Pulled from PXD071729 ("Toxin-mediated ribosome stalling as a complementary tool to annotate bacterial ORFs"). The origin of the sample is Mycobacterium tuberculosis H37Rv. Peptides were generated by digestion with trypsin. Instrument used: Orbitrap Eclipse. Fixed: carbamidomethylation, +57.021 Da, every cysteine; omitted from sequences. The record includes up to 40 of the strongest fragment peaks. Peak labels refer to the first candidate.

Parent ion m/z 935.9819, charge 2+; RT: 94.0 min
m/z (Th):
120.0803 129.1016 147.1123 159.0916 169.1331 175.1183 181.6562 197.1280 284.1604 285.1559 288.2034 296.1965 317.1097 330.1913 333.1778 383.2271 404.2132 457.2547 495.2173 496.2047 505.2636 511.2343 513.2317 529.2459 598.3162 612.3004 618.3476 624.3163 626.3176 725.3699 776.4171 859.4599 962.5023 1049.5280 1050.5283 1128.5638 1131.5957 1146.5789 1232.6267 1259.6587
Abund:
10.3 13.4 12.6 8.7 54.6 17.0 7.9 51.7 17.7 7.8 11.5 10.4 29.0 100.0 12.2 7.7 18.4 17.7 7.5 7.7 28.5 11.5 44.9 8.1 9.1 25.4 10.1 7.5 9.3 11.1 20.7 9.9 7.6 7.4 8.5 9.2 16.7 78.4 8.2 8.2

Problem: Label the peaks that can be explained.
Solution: {"147.1123": "y1 +K", "333.1778": "y3 +GE", "404.2132": "y4 +A", "505.2636": "y5 +T", "618.3476": "y6 +L", "776.4171": "y8 +GT", "962.5023": "y9 +W", "1049.5280": "y10 +S", "1146.5789": "y11 +P", "1259.6587": "y12 +I", "197.1280": "b2 +VP", "296.1965": "b3 +V", "383.2271": "b4 +S", "612.3004": "b6 +ND", "725.3699": "b7 +I", "129.1016": "y1-H2O", "1128.5638": "y11-H2O", "169.1331": "a2", "284.1604": "PVS internal", "317.1097": "SND internal", "513.2317": "PVSND internal", "626.3176": "PVSNDI internal", "159.0916": "W immonium", "1050.5283": "y10 M+1"}

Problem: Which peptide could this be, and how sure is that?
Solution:
1) VPVSNDIPSWGTLTAGEK | 0.99